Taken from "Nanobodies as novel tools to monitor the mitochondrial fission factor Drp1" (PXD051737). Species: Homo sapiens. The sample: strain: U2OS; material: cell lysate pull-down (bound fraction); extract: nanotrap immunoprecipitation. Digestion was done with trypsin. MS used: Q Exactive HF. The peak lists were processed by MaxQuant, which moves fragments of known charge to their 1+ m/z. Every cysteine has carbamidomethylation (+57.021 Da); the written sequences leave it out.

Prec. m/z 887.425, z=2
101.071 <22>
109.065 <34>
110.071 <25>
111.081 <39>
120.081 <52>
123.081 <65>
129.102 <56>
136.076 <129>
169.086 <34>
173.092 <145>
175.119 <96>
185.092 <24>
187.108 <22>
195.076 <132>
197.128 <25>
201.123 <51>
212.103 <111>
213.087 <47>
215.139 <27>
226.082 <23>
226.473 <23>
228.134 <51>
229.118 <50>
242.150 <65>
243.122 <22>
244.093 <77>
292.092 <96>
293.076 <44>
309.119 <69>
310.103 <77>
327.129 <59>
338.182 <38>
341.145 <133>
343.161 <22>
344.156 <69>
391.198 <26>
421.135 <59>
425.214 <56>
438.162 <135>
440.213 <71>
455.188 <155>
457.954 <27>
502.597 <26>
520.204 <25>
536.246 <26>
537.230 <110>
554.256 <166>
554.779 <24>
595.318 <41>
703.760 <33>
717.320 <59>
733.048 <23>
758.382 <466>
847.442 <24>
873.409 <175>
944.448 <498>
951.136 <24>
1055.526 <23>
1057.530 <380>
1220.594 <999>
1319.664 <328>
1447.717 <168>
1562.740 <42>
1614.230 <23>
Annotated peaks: 175.12 = y1+, 338.18 = y2+, 425.21 = y3+, 595.32 = y5+, 758.38 = y6+, 873.41 = y7+, 944.45 = y8+, 1057.53 = y9+, 1220.59 = y10+, 1319.66 = y11+, 1447.72 = y12+, 1562.74 = y13+, 212.10 = b2+, 327.13 = b3+, 455.19 = b4+, 554.26 = b5+, 717.32 = b6+, 195.08 = b2-NH3+, 309.12 = b3-H2O+, 310.10 = b3-NH3+, 438.16 = b4-NH3+, 536.25 = b5-H2O+, 537.23 = b5-NH3+, 185.09 = internal PD-CO, 201.12 = internal LS, 213.09 = internal PD, 228.13 = internal QV, 244.09 = internal DQ, 341.15 = internal PDQ, 343.16 = internal DQV, 391.20 = internal QVY, 440.21 = internal PDQV, 101.07 = immonium Q, 136.08 = immonium Y
Putative peptide: NPDQVYLADYGLSYR
Probability correct: 99%
Could also be: none
Chemical formula: C80H116N20O26
Intensity explained: 80%
Bond coverage: 12 of 14
From protein: Serine/threonine-protein kinase VRK2 (VRK2, Q86Y07)
Residues: 178-192
Protein's organism: Homo sapiens
Residues whose order the peaks leave open: N1-P2, G11-L12